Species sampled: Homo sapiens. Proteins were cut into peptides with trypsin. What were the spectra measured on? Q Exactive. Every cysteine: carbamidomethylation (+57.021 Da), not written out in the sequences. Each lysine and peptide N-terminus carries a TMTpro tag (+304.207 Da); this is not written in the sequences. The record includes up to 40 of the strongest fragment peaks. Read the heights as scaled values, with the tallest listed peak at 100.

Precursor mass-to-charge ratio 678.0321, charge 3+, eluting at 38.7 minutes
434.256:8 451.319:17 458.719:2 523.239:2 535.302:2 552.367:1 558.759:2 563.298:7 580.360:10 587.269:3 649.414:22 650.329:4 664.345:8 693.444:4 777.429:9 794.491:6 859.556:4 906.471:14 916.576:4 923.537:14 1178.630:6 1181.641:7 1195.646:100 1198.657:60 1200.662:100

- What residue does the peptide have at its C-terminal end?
  It is lysine (K).

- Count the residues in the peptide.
  The peptide has 13 residues.

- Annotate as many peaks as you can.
  451.32 y_1, 552.37 y_2, 649.41 y_3, 859.56 y_5, 916.58 y_6, 535.30 b_2, 650.33 b_3, 458.72 b_5++, 523.24 b_6++, 558.76 b_7++, 587.27 b_8++

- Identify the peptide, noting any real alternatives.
  1. TEDHEEAGPLPTK: firm, 99%